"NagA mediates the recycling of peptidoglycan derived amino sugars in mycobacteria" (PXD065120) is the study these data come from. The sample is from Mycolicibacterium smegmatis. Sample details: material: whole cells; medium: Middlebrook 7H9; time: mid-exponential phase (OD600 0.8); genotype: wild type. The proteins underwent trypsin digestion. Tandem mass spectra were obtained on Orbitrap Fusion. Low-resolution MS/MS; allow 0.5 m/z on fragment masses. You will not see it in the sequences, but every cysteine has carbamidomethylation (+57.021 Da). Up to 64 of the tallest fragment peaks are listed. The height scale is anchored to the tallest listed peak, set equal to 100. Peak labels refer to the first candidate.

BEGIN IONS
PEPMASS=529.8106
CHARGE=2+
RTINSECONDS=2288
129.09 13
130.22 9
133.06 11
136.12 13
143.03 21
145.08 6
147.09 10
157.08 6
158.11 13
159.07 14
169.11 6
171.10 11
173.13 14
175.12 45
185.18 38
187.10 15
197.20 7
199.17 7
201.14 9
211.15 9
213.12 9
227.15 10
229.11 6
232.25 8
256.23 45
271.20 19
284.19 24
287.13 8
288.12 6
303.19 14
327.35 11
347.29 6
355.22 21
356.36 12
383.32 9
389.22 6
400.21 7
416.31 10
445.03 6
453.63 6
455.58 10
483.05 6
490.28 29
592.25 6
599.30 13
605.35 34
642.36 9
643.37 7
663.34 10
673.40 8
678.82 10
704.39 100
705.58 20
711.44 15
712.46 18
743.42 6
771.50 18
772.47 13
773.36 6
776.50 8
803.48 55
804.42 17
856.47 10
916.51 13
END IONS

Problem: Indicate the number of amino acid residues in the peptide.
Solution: Residues: 9.

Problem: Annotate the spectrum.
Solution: 175.12 is y1 +R | 416.31 is y4 +GAL | 642.36 is y6 +LI | 157.08 is y1-H2O | 158.11 is y1-NH3 | 400.21 is b3-NH3 | 389.22 is a3 | 743.42 is a7 | 271.20 is b2-NH3 or y2-NH3 | 771.50 is y7 or b7

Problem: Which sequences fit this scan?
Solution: MRELIGALR [0.98]

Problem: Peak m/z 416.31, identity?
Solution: Ion: y4. m/z: 416.31. Corresponds to the last 4 residues (GALR), charge 1+.